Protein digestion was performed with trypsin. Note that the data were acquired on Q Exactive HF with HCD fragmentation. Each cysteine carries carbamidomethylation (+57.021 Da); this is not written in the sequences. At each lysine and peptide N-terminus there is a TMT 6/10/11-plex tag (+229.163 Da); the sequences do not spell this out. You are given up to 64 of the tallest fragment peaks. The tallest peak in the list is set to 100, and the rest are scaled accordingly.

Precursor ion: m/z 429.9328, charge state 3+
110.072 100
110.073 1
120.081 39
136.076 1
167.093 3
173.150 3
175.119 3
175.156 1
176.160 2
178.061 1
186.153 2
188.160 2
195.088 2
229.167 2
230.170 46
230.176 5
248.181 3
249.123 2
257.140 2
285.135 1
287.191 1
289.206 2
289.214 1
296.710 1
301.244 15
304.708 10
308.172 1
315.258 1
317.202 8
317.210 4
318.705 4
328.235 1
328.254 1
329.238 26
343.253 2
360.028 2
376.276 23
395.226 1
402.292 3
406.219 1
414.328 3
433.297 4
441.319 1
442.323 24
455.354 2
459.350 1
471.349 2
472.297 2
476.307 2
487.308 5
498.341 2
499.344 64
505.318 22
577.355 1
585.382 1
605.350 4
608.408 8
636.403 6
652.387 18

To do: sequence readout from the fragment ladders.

A neutral mass of 1286.777 Da follows from the precursor at m/z 429.9328 with charge 3+.

In the y series, reading runs from the C-terminus and begins at water plus a proton (19.018):
y1 376.276: +357.258 = K(+229.16)
y2 505.318: +129.042 = E
y3 652.387: +147.069 = F
Last y ion to MH+: 635.40 = unidentified residues

Start at 1.007 (a proton) and follow the b series from the N-terminus:
b1 329.238: +328.231 = V with the terminal +229.16
b2 442.323: +113.085 = L/I
b3 499.344: +57.021 = G
b4 636.403: +137.059 = H
From the last b ion to the whole peptide (MH+ - H2O): 633.37 = unidentified residues

Assigned peptide VLGHFEK, theoretical mass 1286.775 Da. The ladders do not distinguish L from I.

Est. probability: 99%
Fragment matches: immonium H at 110.072 | b3+ at 499.344 | cleaved tag at 230.170 | immonium F at 120.081 | b1+ at 329.238 | b2+ at 442.323 | y1+ at 376.276 | y2+ at 505.318 | y3+ at 652.387 | a1+ at 301.244 | a4+ at 608.408 | b4+ at 636.403 | y2-H2O+ at 487.308 | b4++ at 318.705 | GH-CO internal at 167.093 | a2+ at 414.328 | a3+ at 471.349 | GH internal at 195.088 | HF-CO internal at 257.140 | HF internal at 285.135 | LGH internal at 308.172 | y4++ at 395.226